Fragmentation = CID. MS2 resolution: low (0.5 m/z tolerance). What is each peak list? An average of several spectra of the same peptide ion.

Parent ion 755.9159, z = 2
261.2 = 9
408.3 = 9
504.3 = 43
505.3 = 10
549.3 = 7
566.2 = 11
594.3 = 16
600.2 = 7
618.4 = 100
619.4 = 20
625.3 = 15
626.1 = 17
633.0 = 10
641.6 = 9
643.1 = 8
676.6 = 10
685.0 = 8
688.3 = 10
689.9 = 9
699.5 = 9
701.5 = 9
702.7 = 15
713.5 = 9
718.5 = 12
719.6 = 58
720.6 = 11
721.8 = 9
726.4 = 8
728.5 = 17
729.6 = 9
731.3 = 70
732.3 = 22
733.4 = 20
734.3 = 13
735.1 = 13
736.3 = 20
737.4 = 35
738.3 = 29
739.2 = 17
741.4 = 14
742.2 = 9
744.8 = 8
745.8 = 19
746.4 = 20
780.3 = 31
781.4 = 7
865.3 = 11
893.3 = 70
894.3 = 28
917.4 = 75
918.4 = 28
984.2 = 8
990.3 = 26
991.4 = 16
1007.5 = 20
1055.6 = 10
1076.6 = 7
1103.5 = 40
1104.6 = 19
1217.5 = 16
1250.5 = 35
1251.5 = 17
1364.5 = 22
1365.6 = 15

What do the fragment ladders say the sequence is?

The neutral mass of the precursor (m/z 755.9159, 2+) is 1509.817 Da.

y ladder from the C-terminus, baseline water + proton = 19.018:
y(n) 504.3: +485.3 = a gap that this step does not resolve
y(n) 618.4: +114.1 = N
y(n) 731.3: +112.9 = L/I
y(n) 917.4: +186.1 = W
y(n) 1103.5: +186.1 = W
y(n) 1250.5: +147.0 = F
Step from the last y ion to MH+: 260.3 = possibly E + M, or F + L/I, or L/I + M(+15.99), or P + Y

The b ladder begins at 1.007 (a proton) and is read from the N-terminus:
b2 261.2: +260.2 = possibly E + M, or F + L/I, or L/I + M(+15.99), or P + Y
b3 408.3: +147.1 = F
b4 594.3: +186.0 = W
b5 780.3: +186.0 = W
b6 893.3: +113.0 = L/I
b7 1007.5: +114.2 = N
b9 1217.5: +210.0 = possibly L/I + P
b10 1364.5: +147.0 = F
Taking water and the last b ion from MH+ leaves 128.3 = K/Q

Together the steps give (260.2 Da)FWWLN(210.0 Da)F(K/Q), with each open stretch written as its mass. Read L as L or I.

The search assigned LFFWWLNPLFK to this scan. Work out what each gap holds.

260.2 Da is LF, whose residues add up to 260.152.
210.0 Da is PL, whose residues add up to 210.137.
Its calculated mass is 1509.817 Da, and the precursor gives 1509.817.

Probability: 0.99
Fragment matches: 261.2 b(2), 408.3 b(3), 504.3 y(4), 505.3 y(4) isotope, 566.2 a(4), 594.3 b(4), 600.2 y(5)-H2O, 618.4 y(5), 619.4 y(5) isotope, 699.5 y(10)²⁺, 731.3 y(6), 732.3 y(6) isotope, 780.3 b(5), 781.4 b(5) isotope, 893.3 b(6), 894.3 b(6) isotope, 917.4 y(7), 918.4 y(7) isotope, 990.3 b(7)-NH3, 991.4 b(7)-NH3 isotope, 1007.5 b(7), 1076.6 a(8), 1103.5 y(8), 1217.5 b(9), 1250.5 y(9), 1251.5 y(9) isotope, 1364.5 b(10), 1365.6 b(10) isotope